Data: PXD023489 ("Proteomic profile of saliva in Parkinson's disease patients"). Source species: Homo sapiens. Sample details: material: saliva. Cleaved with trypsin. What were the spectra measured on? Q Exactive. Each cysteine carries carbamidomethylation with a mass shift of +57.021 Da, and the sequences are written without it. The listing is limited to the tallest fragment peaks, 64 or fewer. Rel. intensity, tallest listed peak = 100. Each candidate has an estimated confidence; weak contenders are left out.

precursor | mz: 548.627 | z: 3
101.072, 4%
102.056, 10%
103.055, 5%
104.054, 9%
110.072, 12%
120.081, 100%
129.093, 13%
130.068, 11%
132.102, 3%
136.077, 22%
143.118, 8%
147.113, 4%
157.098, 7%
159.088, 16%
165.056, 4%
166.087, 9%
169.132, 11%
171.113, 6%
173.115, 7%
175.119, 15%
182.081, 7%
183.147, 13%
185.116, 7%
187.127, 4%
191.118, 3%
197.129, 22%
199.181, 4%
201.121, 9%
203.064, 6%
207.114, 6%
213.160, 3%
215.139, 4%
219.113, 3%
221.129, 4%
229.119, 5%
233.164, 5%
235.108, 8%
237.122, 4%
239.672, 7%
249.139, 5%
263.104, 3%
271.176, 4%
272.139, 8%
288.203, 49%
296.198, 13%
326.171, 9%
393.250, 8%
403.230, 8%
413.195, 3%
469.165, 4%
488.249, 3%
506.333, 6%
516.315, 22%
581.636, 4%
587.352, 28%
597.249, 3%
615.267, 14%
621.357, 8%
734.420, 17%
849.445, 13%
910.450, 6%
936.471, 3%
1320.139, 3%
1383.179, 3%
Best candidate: PVVPIDSSDFALDIR 0.99
Theoretical neutral mass: 1642.8566 Da; Explained intensity: 57%; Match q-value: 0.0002; From protein: Peptidyl-glycine alpha-amidating monooxygenase (PAM, P19021); Organism: Homo sapiens; Observed mass: 1642.859 Da
Marked peaks: 175.119 (y1), 288.203 (y2), 403.230 (y3), 516.315 (y4), 587.352 (y5), 734.420 (y6), 849.445 (y7), 936.471 (y8), 197.129 (b2), 296.198 (b3), 393.250 (b4), 506.333 (b5), 621.357 (b6), 910.450 (b9), 271.176 (y2-NH3), 169.132 (a2), 191.118 (internal FA-CO), 203.064 (internal DS), 219.113 (internal FA), 229.119 (internal ID), 235.108 (internal DF-CO), 263.104 (internal DF), 326.171 (internal PID), 120.081 (immonium F)